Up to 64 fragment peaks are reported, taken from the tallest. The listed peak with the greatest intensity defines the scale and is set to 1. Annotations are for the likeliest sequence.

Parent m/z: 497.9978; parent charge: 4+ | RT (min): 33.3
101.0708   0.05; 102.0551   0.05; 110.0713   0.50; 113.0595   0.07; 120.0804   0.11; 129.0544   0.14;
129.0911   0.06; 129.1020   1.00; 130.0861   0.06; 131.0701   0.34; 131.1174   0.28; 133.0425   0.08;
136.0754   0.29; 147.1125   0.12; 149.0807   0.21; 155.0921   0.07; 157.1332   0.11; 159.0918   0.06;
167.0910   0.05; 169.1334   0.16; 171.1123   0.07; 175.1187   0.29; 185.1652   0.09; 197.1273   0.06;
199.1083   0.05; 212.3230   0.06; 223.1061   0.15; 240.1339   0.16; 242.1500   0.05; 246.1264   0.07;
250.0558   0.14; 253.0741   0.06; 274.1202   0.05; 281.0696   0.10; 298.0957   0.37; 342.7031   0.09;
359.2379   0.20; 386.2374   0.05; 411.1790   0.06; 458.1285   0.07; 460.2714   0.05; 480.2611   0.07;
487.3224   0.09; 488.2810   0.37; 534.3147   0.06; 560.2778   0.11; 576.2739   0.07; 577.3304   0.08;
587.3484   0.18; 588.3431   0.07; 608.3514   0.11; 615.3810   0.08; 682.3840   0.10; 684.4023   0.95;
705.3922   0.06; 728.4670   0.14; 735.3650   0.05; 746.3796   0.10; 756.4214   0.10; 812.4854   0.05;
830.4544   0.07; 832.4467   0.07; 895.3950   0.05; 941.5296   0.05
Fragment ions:
ion	m/z
Imm-E	102.0551
Imm-H	110.0713
Imm-F	120.0804
Imm-C(cam)	133.0425
y_1	175.1187
a_2	246.1264
b_2	274.1202
y_6++	342.7031
y_3	359.2379
b_3	411.1790
C[Carbamidomethyl]HC[Carbamidomethyl] internal	458.1285
y_4	488.2810
y_5	587.3484
y_6	684.4023
y_7	812.4854
y_8	941.5296
Possible sequences:
1) IC[Carbamidomethyl]HC[Carbamidomethyl]FSKDEKPVEAIR - high
PTMs: carbamidomethylation on C2 and carbamidomethylation on C4
Monoisotopic mass: 1987.9608 Da
Share of listed intensity explained: 34%
Bonds covered: 9 of 15
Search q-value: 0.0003
Source protein: DnaJ homolog subfamily C member 3 (DNAJC3, Q13217)
Residues: 312-327
Protein's organism: Homo sapiens
Precursor neutral mass: 1987.962 Da
Order not shown by the fragments: I1-C2, C4-D8, A14-I15

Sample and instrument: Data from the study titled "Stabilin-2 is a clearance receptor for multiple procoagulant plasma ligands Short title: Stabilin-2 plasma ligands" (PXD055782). Source organism: Homo sapiens. Recorded for this sample: material: cultured cells incubated with human plasma; treatment: human plasma and biotin (TurboID proximity labeling); extract: streptavidin pull-down of biotinylated proteins. The proteins underwent trypsin digestion. Acquisition details: instrument Q Exactive, fragmentation HCD.